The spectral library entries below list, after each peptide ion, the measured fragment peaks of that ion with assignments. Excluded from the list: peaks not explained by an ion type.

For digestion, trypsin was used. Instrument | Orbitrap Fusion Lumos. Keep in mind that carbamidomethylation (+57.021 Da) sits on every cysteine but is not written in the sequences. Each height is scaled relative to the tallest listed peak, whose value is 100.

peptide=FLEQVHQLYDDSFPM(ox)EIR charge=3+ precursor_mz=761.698
101.071	2	Q immonium
110.071	10	H immonium
120.081	90	F immonium
136.076	17	Y immonium
175.118	9	y(1)
215.139	2	int. LE-28
231.061	3	int. DD
233.164	52	a(2)
237.135	3	int. VH
240.097	3	int. EQ-18
243.133	2	int. LE
245.096	2	int. PM(ox)
258.109	4	int. EQ
261.159	18	b(2)
266.124	8	int. HQ
279.096	3	int. YD
288.202	16	y(2)
365.195	8	int. QVH
371.193	3	int. LEQ
374.138	3	int. PM(ox)E
379.208	2	int. HQL
390.201	3	b(3)
417.246	5	y(3)
487.220	2	int. PM(ox)EI
493.251	3	int. QVHQ
494.235	7	int. EQVH
518.258	2	b(4)
564.278	7	y(4)
597.335	84	y(5)-64
644.312	2	y(5)-17
661.332	100	y(5)
726.387	3	a(6)
744.403	12	y(6)-64
754.391	9	b(6)
808.403	12	y(6)
831.431	19	y(7)-64
882.448	7	b(7)
895.444	12	y(7)
946.457	13	y(8)-64
967.534	6	a(8)
995.528	18	b(8)
1003.464	2	y(16)-17(2+)
1010.458	7	y(8)
1011.964	3	y(16)(2+)
1061.488	21	y(9)-64
1125.492	10	y(9)
1158.590	5	b(9)
1224.553	17	y(10)-64
1288.560	5	y(10)
1337.628	10	y(11)-64
1401.627	3	y(11)
1457.666	7	b(12)-18
1475.673	4	b(12)
1666.754	9	y(13)
1958.921	5	y(16)-64
Posterior probability: 0.99

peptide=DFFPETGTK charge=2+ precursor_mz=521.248
120.081	47	F immonium
129.102	3	y(1)-18
130.086	2	y(1)-17
147.113	4	y(1)
199.108	2	int. PE-28
217.133	2	int. FP-28
227.102	5	int. PE
235.107	96	a(2)
245.093	2	b(2)-18
245.127	1	int. FP
248.160	2	y(2)
263.102	30	b(2)
305.182	6	y(3)
316.666	17	y(6)(2+)
328.149	3	int. PET
385.171	2	int. PETG
388.220	3	y(4)-18
390.200	7	y(7)(2+)
406.229	21	y(4)
410.168	1	b(3)
486.219	4	int. PETGT
517.262	3	y(5)-18
535.271	9	y(5)
614.314	8	y(6)-18
632.324	100	y(6)
761.383	5	y(7)-18
779.392	38	y(7)
Posterior probability: 0.99

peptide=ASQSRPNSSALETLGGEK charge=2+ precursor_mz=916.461
101.070	9	Q immonium
102.055	5	E immonium
112.087	6	R-17 immonium
129.102	33	y(1)-18
130.086	23	y(1)-17
147.112	40	y(1)
244.093	5	int. GGE
258.145	26	y(2)-18
276.156	14	y(2)
333.175	38	y(3)
390.198	100	y(4)
458.223	10	b(9)(2+)
484.730	12	b(10)-18(2+)
503.281	37	y(5)
530.268	30	b(5)
604.329	47	y(6)
643.325	11	y(13)-17(2+)
715.366	7	y(7)-18
733.369	13	y(7)
828.398	7	b(8)
846.445	10	y(8)
958.473	9	a(10)
986.465	71	b(10)
1071.552	24	a(11)
1091.557	7	y(11)
1099.551	40	b(11)
1200.599	32	a(12)
1228.590	76	b(12)
1285.621	20	y(13)-17
1311.613	17	b(13)-18
1329.645	40	b(13)
1499.733	17	b(15)
1556.771	7	b(16)
1685.810	16	b(17)
Posterior probability: 0.99

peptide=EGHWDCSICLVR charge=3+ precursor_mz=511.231
110.071	3	H immonium
133.043	8	C(cam) immonium
158.092	1	y(1)-17
175.119	11	y(1)
246.127	5	int. IC-28
257.160	3	y(2)-17
274.121	6	int. IC
274.187	9	y(2)
306.119	5	b(3)-18
324.129	7	b(3)
370.244	1	y(3)-17
373.191	2	int. CLV
387.271	18	y(3)
439.170	2	int. HWD
492.199	3	b(4)-18
496.191	2	int. GHWD
530.276	6	y(4)-17
547.301	100	y(4)
607.225	15	b(5)-18
625.233	8	b(5)
660.386	18	y(5)
747.416	7	y(6)
757.274	1	a(6)
767.253	4	b(6)-18
785.266	7	b(6)
844.304	3	a(7)
854.287	14	b(7)-18
872.298	14	b(7)
957.387	1	a(8)
967.374	2	b(8)-18
985.380	1	b(8)
Posterior probability: 0.99

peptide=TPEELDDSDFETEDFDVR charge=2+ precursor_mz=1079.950
102.055	6	E immonium
120.080	1	F immonium
158.092	2	y(1)-17
171.113	21	a(2)
175.119	18	y(1)
181.097	3	b(2)-18
199.107	33	b(2)
213.087	2	int. ET-18
215.139	2	int. EL-28
227.102	26	int. PE
229.117	2	int. LD
231.062	1	int. DD
231.097	4	int. ET
235.108	1	int. DF-28
241.081	3	int. EE-18
243.133	1	int. EL
257.160	4	y(2)-17
259.092	8	int. EE
263.103	2	int. DF
274.187	100	y(2)
310.139	12	b(3)-18
318.093	2	int. DDS
328.150	26	b(3)
344.145	2	int. LDD
356.145	33	int. PEE
372.177	4	int. EEL
378.129	1	int. DFD
389.212	6	y(3)
429.198	8	a(4)
433.118	2	int. DDSD
439.182	7	b(4)-18
457.193	30	b(4)
469.231	8	int. PEEL
519.256	1	y(4)-17
536.282	28	y(4)
542.284	6	a(5)
552.267	3	b(5)-18
570.277	6	b(5)
584.255	10	int. PEELD
634.282	2	y(5)-17
651.309	14	y(5)
667.295	2	b(6)-18
685.303	7	b(6)
699.282	5	int. PEELDD
762.346	1	y(6)-18
780.354	8	y(6)
782.323	1	b(7)-18
800.328	5	b(7)
863.391	2	y(7)-18
881.399	25	y(7)
992.422	4	y(8)-18
1002.391	3	b(9)
1010.442	15	y(8)
1020.419	2	y(17)-18(2+)
1139.495	1	y(9)-18
1157.508	37	y(9)
1254.516	2	y(10)-18
1272.537	13	y(10)
1341.555	3	y(11)-18
1359.568	33	y(11)
1457.566	1	y(12)-17
1474.596	18	y(12)
1571.606	5	y(13)-18
1589.618	32	y(13)
1684.688	1	y(14)-18
1702.702	16	y(14)
1813.738	3	y(15)-18
1831.764	4	y(15)
Posterior probability: 0.99

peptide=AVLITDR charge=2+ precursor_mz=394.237
112.087	2	R-17 immonium
143.118	82	a(2)
158.092	6	y(1)-17
171.113	30	b(2)
175.119	43	y(1)
185.165	3	int. VL-28
199.180	21	int. LI-28
213.159	1	int. VL
217.082	4	int. TD
227.175	6	int. LI
273.118	7	y(2)-17
284.196	4	b(3)
290.146	3	y(2)
300.180	1	y(5)-18(2+)
328.225	1	int. LIT
374.166	14	y(3)-17
391.193	50	y(3)
486.267	3	y(4)-18
504.277	53	y(4)
599.344	2	y(5)-18
600.339	2	y(5)-17
617.360	100	y(5)
Posterior probability: 0.99